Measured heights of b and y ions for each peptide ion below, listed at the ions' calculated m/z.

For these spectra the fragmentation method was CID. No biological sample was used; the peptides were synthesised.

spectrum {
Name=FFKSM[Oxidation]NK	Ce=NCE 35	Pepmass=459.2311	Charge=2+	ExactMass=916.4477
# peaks
	147.113 / 8 <y(1)>
	261.156 / 8 <y(2)>
	295.144 / 19 <b(2)>
	312.163 / 27 <y(5) 2+>
	329.157 / 3 <b(5) 2+>
	385.697 / 39 <y(6) 2+>
	386.178 / 3 <b(6) 2+>
	408.191 / 7 <y(3)>
	423.239 / 10 <b(3)>
	495.223 / 61 <y(4)>
	510.271 / 3 <b(4)>
	623.318 / 100 <y(5)>
	657.307 / 3 <b(5)>
	770.387 / 17 <y(6)>
	771.349 / 20 <b(6)>
}

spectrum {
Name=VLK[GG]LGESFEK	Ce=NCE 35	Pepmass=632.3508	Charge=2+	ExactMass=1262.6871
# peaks
	213.160 / 3 <b(2)>
	276.155 / 2 <y(2)>
	423.224 / 4 <y(3)>
	455.298 / 53 <b(3)>
	510.256 / 15 <y(4)>
	526.275 / 100 <y(8) 2+>
	568.382 / 28 <b(4)>
	582.817 / 29 <y(9) 2+>
	625.403 / 2 <b(5)>
	639.298 / 3 <y(5)>
	696.320 / 63 <y(6)>
	754.446 / 7 <b(6)>
	809.404 / 78 <y(7)>
	841.478 / 3 <b(7)>
	988.546 / 3 <b(8)>
	1051.542 / 27 <y(8)>
	1117.589 / 8 <b(9)>
}

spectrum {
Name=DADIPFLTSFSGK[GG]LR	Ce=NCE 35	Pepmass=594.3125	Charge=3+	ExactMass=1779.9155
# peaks
	187.071 / 5 <b(2)>
	302.098 / 25 <b(3)>
	415.182 / 15 <b(4)>
	505.275 / 2 <y(8) 2+>
	587.362 / 2 <y(4)>
	635.351 / 2 <y(10) 2+>
	674.394 / 4 <y(5)>
	683.878 / 100 <y(11) 2+>
	740.420 / 11 <y(12) 2+>
	797.933 / 40 <y(13) 2+>
}

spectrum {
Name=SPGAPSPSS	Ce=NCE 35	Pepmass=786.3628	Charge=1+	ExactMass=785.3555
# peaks
	242.114 / 2 <b(3)>
	290.135 / 54 <y(3)>
	313.151 / 5 <b(4)>
	377.167 / 3 <y(4)>
	410.203 / 3 <b(5)>
	474.219 / 100 <y(5)>
	497.235 / 29 <b(6)>
	545.257 / 11 <y(6)>
	594.288 / 1 <b(7)>
	602.278 / 24 <y(7)>
	681.320 / 15 <b(8)>
	699.331 / 9 <y(8)>
}

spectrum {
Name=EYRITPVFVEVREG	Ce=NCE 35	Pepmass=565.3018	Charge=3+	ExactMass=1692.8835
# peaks
	205.082 / 3 <y(2)>
	295.151 / 2 <y(5) 2+>
	344.685 / 28 <y(6) 2+>
	361.183 / 21 <y(3)>
	380.703 / 7 <b(6) 2+>
	418.219 / 40 <y(7) 2+>
	430.237 / 19 <b(7) 2+>
	449.214 / 2 <b(3)>
	460.251 / 64 <y(4)>
	503.771 / 53 <b(8) 2+>
	516.280 / 12 <y(9) 2+>
	553.306 / 69 <b(9) 2+>
	589.294 / 100 <y(5)>
	617.827 / 56 <b(10) 2+>
	663.346 / 8 <b(5)>
	667.361 / 30 <b(11) 2+>
	688.362 / 40 <y(6)>
	745.412 / 64 <b(12) 2+>
	760.399 / 1 <b(6)>
	809.933 / 7 <b(13) 2+>
	835.431 / 24 <y(7)>
	859.467 / 38 <b(7)>
	1006.536 / 22 <b(8)>
	1031.552 / 1 <y(9)>
	1105.604 / 2 <b(9)>
}

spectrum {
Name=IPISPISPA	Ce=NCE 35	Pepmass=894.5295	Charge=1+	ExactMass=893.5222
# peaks
	274.140 / 14 <y(3)>
	324.228 / 3 <b(3)>
	411.260 / 28 <b(4)>
	484.277 / 99 <y(5)>
	508.313 / 34 <b(5)>
	571.309 / 67 <y(6)>
	621.397 / 59 <b(6)>
	684.393 / 1 <y(7)>
	708.429 / 100 <b(7)>
	781.445 / 28 <y(8)>
	805.482 / 7 <b(8)>
}

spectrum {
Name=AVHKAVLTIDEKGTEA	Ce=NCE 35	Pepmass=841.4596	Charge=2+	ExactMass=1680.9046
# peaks
	308.172 / 9 <b(3)>
	436.267 / 14 <b(4)>
	505.262 / 11 <y(5)>
	507.304 / 18 <b(5)>
	524.811 / 1 <b(10) 2+>
	588.311 / 3 <y(11) 2+>
	589.332 / 3 <b(11) 2+>
	606.372 / 30 <b(6)>
	623.830 / 2 <y(12) 2+>
	634.304 / 25 <y(6)>
	653.380 / 10 <b(12) 2+>
	681.891 / 11 <b(13) 2+>
	687.877 / 6 <y(13) 2+>
	719.456 / 39 <b(7)>
	732.414 / 30 <b(14) 2+>
	749.331 / 29 <y(7)>
	756.407 / 38 <y(14) 2+>
	796.936 / 100 <b(15) 2+>
	805.941 / 10 <y(15) 2+>
	820.504 / 18 <b(8)>
	862.415 / 13 <y(8)>
	933.588 / 22 <b(9)>
	963.463 / 42 <y(9)>
	1048.615 / 29 <b(10)>
	1076.547 / 36 <y(10)>
	1175.615 / 25 <y(11)>
	1177.658 / 18 <b(11)>
	1246.652 / 36 <y(12)>
	1305.753 / 4 <b(12)>
	1374.747 / 12 <y(13)>
	1463.822 / 2 <b(14)>
}

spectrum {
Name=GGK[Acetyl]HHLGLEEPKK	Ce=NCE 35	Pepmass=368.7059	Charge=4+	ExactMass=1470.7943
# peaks
	115.050 / 1 <b(2)>
	143.081 / 4 <b(3) 2+>
	147.113 / 7 <y(1)>
	186.634 / 61 <y(3) 2+>
	187.096 / 1 <b(5) 3+>
	211.611 / 1 <b(4) 2+>
	243.798 / 6 <b(7) 3+>
	251.155 / 3 <y(4) 2+>
	267.489 / 3 <y(7) 3+>
	275.208 / 7 <y(2)>
	280.140 / 10 <b(5) 2+>
	285.156 / 9 <b(3)>
	305.183 / 7 <y(8) 3+>
	315.676 / 3 <y(5) 2+>
	336.682 / 16 <b(6) 2+>
	350.870 / 31 <y(9) 3+>
	372.261 / 6 <y(3)>
	396.556 / 33 <y(10) 3+>
	400.729 / 15 <y(7) 2+>
	422.215 / 51 <b(4)>
	442.570 / 4 <b(12) 3+>
	453.258 / 35 <y(11) 3+>
	457.271 / 9 <y(8) 2+>
	472.265 / 17 <y(12) 3+>
	486.257 / 100 <b(9) 2+>
	501.303 / 4 <y(4)>
	525.801 / 2 <y(9) 2+>
	550.778 / 61 <b(10) 2+>
	559.274 / 8 <b(5)>
	594.330 / 2 <y(10) 2+>
	599.304 / 2 <b(11) 2+>
	630.346 / 6 <y(5)>
	672.358 / 4 <b(6)>
	729.379 / 1 <b(7)>
	800.451 / 1 <y(7)>
	842.463 / 2 <b(8)>
}

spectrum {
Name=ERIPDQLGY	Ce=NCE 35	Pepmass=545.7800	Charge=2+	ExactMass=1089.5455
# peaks
	182.081 / 42 <y(1)>
	239.103 / 61 <y(2)>
	286.151 / 10 <b(2)>
	352.187 / 26 <y(3)>
	399.235 / 42 <b(3)>
	426.732 / 19 <b(7) 2+>
	455.243 / 100 <b(8) 2+>
	480.245 / 13 <y(4)>
	611.315 / 13 <b(5)>
	692.325 / 45 <y(6)>
	739.373 / 32 <b(6)>
	805.409 / 13 <y(7)>
	852.457 / 81 <b(7)>
	909.479 / 48 <b(8)>
}

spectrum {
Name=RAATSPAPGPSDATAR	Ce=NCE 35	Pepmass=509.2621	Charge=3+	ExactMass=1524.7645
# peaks
	292.661 / 4 <b(6) 2+>
	328.180 / 6 <b(7) 2+>
	359.180 / 4 <y(7) 2+>
	376.706 / 3 <b(8) 2+>
	405.217 / 8 <b(9) 2+>
	436.217 / 100 <y(9) 2+>
	487.262 / 2 <b(5)>
	655.352 / 43 <b(7)>
	717.353 / 6 <y(7)>
	774.374 / 2 <y(8)>
	809.426 / 2 <b(9)>
	871.427 / 7 <y(9)>
}

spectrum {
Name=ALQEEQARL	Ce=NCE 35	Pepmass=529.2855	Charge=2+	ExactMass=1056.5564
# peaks
	185.128 / 7 <b(2)>
	288.203 / 18 <y(2)>
	313.187 / 9 <b(3)>
	359.240 / 16 <y(3)>
	437.225 / 69 <y(7) 2+>
	442.230 / 8 <b(4)>
	463.738 / 100 <b(8) 2+>
	487.299 / 17 <y(4)>
	493.767 / 5 <y(8) 2+>
	571.272 / 8 <b(5)>
	616.341 / 19 <y(5)>
	699.331 / 7 <b(6)>
	745.384 / 38 <y(6)>
	770.368 / 9 <b(7)>
	873.442 / 20 <y(7)>
	926.469 / 4 <b(8)>
}

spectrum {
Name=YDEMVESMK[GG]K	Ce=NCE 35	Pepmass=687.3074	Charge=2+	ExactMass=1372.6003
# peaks
	279.098 / 16 <b(2)>
	389.251 / 11 <y(2)>
	408.140 / 27 <b(3)>
	483.741 / 1 <y(7) 2+>
	520.291 / 14 <y(3)>
	539.181 / 39 <b(4)>
	548.262 / 14 <y(8) 2+>
	605.776 / 8 <y(9) 2+>
	607.323 / 55 <y(4)>
	638.249 / 21 <b(5)>
	736.366 / 100 <y(5)>
	767.292 / 10 <b(6)>
	835.434 / 60 <y(6)>
	854.324 / 3 <b(7)>
	966.475 / 25 <y(7)>
	985.364 / 4 <b(8)>
	1095.517 / 13 <y(8)>
	1210.544 / 3 <y(9)>
	1227.502 / 14 <b(9)>
}

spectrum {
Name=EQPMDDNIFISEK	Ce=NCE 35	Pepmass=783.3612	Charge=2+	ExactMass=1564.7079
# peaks
	258.108 / 4 <b(2)>
	363.187 / 12 <y(3)>
	476.271 / 4 <y(4)>
	483.251 / 4 <y(8) 2+>
	486.202 / 2 <b(4)>
	540.764 / 2 <y(9) 2+>
	606.284 / 2 <y(10) 2+>
	623.340 / 13 <y(5)>
	654.811 / 100 <y(11) 2+>
	736.424 / 2 <y(6)>
	850.467 / 2 <y(7)>
	943.383 / 2 <b(8)>
	965.494 / 5 <y(8)>
	1080.521 / 9 <y(9)>
	1203.535 / 2 <b(10)>
	1308.614 / 25 <y(11)>
}

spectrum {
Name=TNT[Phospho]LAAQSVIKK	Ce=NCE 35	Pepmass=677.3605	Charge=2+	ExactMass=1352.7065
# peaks
	216.098 / 11 <b(2)>
	275.208 / 13 <y(2)>
	351.729 / 1 <y(6) 2+>
	387.248 / 6 <y(7) 2+>
	388.292 / 17 <y(3)>
	397.112 / 16 <b(3)>
	422.766 / 5 <y(8) 2+>
	479.308 / 10 <y(9) 2+>
	487.360 / 11 <y(4)>
	510.196 / 6 <b(4)>
	569.815 / 12 <y(10) 2+>
	574.392 / 47 <y(5)>
	581.233 / 13 <b(5)>
	604.308 / 7 <b(11) 2+>
	626.837 / 15 <y(11) 2+>
	652.270 / 4 <b(6)>
	702.451 / 23 <y(6)>
	773.488 / 78 <y(7)>
	780.329 / 6 <b(7)>
	844.525 / 100 <y(8)>
	867.361 / 10 <b(8)>
	957.609 / 70 <y(9)>
	966.429 / 5 <b(9)>
	1079.513 / 6 <b(10)>
	1138.623 / 3 <y(10)>
	1207.608 / 8 <b(11)>
}